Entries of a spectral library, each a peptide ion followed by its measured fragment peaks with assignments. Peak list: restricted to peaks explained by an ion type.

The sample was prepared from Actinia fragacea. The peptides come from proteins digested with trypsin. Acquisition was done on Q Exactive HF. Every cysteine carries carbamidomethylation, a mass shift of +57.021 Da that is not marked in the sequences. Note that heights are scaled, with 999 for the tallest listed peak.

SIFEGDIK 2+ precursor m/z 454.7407
    120.080 : 163 imm F
    129.102 : 68 y1-18
    130.086 : 29 y1-17
    147.112 : 87 y1
    173.128 : 999 a2
    201.122 : 125 b2
    242.185 : 15 y2-18
    249.122 : 67 FE-28 internal
    260.196 : 210 y2
    277.117 : 101 FE internal
    284.086 : 16 EGD-18 internal
    302.097 : 38 EGD internal
    334.138 : 19 FEG internal
    375.222 : 17 y3
    415.178 : 19 EGDI internal
    432.243 : 115 y4
    449.164 : 162 FEGD internal
    534.253 : 48 b5
    543.273 : 21 y5-18
    561.285 : 86 y5
    708.352 : 388 y6
Estimated probability: 0.99

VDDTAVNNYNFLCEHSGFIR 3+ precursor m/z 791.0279
    120.081 : 259 imm F
    136.075 : 375 imm Y
    143.118 : 153 AV-28 internal
    171.112 : 164 AV internal
    173.091 : 282 TA internal
    175.118 : 408 y1
    187.107 : 458 a2
    199.070 : 146 DT-18 internal
    215.102 : 338 b2
    217.081 : 206 DT internal
    229.092 : 277 NN internal
    270.108 : 209 DTA-18 internal
    272.159 : 145 TAV internal
    278.112 : 122 NY internal
    288.118 : 187 DTA internal
    288.202 : 160 y2
    314.096 : 339 DDT-18 internal
    330.127 : 384 b3
    332.108 : 295 DDT internal
    387.186 : 124 DTAV internal
    392.155 : 226 NNY internal
    403.144 : 462 DDTA internal
    413.165 : 201 b4-18
    431.175 : 248 b4
    484.200 : 201 b5-18
    492.290 : 194 y4
    502.211 : 434 b5
    559.770 : 139 y9^2
    579.322 : 498 y5
    633.306 : 125 y10^2
    690.327 : 305 y11^2
    716.380 : 530 y6
    771.857 : 308 y12^2
    828.878 : 159 y13^2
    829.382 : 281 y13^2 iso1
    845.423 : 336 y7
    877.392 : 296 y14-17^2
    885.904 : 462 y14^2
    935.428 : 278 y15^2
    1005.451 : 999 y8
    1118.532 : 690 y9
    1265.604 : 410 y10
    1379.645 : 495 y11
    1542.704 : 170 y12
Estimated probability: 0.99